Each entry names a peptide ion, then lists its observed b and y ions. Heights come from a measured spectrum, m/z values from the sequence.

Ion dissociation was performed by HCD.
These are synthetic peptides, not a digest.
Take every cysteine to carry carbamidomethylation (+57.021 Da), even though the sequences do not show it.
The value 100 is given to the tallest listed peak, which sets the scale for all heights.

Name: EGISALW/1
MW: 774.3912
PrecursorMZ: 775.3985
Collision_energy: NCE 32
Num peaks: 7
187.071 43 b2
205.097 54 y1
300.155 42 b3
318.181 49 y2
387.187 12 b4
458.225 100 b5
571.309 23 b6

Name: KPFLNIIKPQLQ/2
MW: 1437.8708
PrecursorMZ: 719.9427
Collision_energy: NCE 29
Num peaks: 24
147.076 39 y1
226.155 35 b2
260.160 40 y2
373.223 15 b3
388.219 3 y3
485.272 100 y4
486.307 25 b4
526.337 3 b9^2
590.366 15 b10^2
600.350 11 b5
613.367 45 y5
646.908 93 b11^2
655.895 44 y11^2
713.434 41 b6
726.451 35 y6
826.519 60 b7
839.535 16 y7
953.578 29 y8
954.614 48 b8
1066.662 17 y9
1179.725 11 b10
1213.730 19 y10
1292.809 3 b11
1310.783 12 y11

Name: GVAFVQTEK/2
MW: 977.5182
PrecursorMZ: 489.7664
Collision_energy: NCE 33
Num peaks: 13
147.113 17 y1
157.097 90 b2
228.134 51 b3
276.155 9 y2
302.669 3 y5^2
375.203 12 b4
376.203 8 y6^2
377.203 44 y3
411.721 2 y7^2
505.262 41 y4
604.330 89 y5
751.398 61 y6
822.436 100 y7

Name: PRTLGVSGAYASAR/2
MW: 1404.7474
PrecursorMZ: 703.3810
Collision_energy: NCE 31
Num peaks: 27
175.119 98 y1
246.156 12 y2
254.161 86 b2
333.188 7 y3
355.209 16 b3
404.225 12 y4
420.240 12 b9^2
468.293 7 b4
501.772 12 b10^2
537.291 12 b11^2
567.289 9 y5
580.807 9 b12^2
624.383 16 b6
638.326 9 y6
654.855 30 y13^2
711.415 5 b7
768.436 12 b8
782.379 65 y8
839.473 35 b9
881.448 19 y9
938.469 60 y10
1002.537 21 b10
1051.553 30 y11
1073.574 28 b11
1152.601 100 y12
1160.606 12 b12
1231.643 33 b13

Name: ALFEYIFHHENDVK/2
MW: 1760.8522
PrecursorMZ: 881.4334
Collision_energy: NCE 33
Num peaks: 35
147.113 47 y1
185.128 79 b2
246.181 87 y2
332.197 53 b3
361.208 9 y3
439.709 4 y7^2
461.239 58 b4
475.251 30 y4
513.244 6 y8^2
569.786 6 y9^2
579.790 2 b9^2
604.294 34 y5
624.303 39 b5
644.311 2 b10^2
651.317 22 y10^2
701.333 4 b11^2
715.839 14 y11^2
737.387 15 b6
741.353 100 y6
758.846 61 b12^2
789.373 40 y12^2
808.381 9 b13^2
845.915 6 y13^2
878.411 78 y7
884.455 6 b7
1021.514 14 b8
1025.480 94 y8
1138.564 51 y9
1158.573 8 b9
1287.616 9 b10
1301.627 46 y10
1430.670 28 y11
1516.686 30 b12
1577.738 17 y12
1615.754 3 b13

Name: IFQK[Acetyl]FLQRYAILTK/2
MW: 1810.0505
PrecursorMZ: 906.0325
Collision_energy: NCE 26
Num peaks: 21
147.113 31 y1
248.160 72 y2
261.160 6 b2
361.245 76 y3
474.329 33 y4
545.366 8 y5
552.322 37 b8^2
559.324 11 b4
633.853 27 b9^2
669.372 100 b10^2
725.914 41 b11^2
775.956 36 y12^2
832.980 11 b13^2
992.589 23 y8
1105.673 9 y9
1252.741 13 y10
1266.699 8 b9
1337.736 52 b10
1422.847 23 y11
1450.821 93 b11
1563.905 65 b12

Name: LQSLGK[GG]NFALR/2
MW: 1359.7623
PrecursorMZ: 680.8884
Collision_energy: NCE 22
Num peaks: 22
175.119 13 y1
242.150 51 b2
288.203 6 y2
329.182 17 b3
359.240 7 y3
442.266 7 b4
460.259 4 y7^2
499.287 2 b5
516.801 3 y8^2
560.317 63 y9^2
620.352 17 y5
624.346 24 y10^2
741.425 11 b6
855.468 4 b7
862.489 11 y6
919.511 57 y7
1002.537 7 b8
1032.595 25 y8
1073.574 5 b9
1119.627 100 y9
1186.658 9 b10
1247.686 1 y10